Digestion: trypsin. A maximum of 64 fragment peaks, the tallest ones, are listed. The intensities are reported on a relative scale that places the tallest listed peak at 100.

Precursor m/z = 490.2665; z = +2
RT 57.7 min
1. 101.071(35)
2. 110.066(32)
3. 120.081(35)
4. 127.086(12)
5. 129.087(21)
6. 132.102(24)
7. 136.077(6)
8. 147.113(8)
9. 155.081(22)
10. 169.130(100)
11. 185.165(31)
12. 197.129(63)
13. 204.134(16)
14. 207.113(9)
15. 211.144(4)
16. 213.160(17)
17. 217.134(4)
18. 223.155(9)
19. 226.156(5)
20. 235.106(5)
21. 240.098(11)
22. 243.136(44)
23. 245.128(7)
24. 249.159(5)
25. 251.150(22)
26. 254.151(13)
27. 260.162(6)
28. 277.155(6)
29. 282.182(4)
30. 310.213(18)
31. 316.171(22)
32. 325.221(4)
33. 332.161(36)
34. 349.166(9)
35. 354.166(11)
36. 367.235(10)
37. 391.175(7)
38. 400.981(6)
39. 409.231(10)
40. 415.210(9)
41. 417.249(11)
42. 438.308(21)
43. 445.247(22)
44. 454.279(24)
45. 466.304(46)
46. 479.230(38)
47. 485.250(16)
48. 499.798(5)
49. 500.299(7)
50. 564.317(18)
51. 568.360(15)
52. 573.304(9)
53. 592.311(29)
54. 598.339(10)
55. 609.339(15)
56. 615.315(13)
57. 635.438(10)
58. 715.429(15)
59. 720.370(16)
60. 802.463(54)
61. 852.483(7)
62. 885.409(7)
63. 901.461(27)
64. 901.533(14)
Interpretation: FPAYLQQL
Confidence: very strong, 99%
Modified residues: none; Theoretical neutral mass: 978.5175 Da; Explained intensity: 22%; Bond coverage: 5 of 7; Measured neutral mass: 978.518 Da; Peptide ends: one end was not made by the enzyme; Order not fixed by the main ion series: F1-P2, A3-Y4
Peak annotations:
101.07,Q immonium
120.08,F immonium
132.10,y1
136.08,Y immonium
217.13,a2
243.14,y2-NH3
245.13,b2
260.16,y2
479.23,b4
564.32,a5
592.31,b5
720.37,b6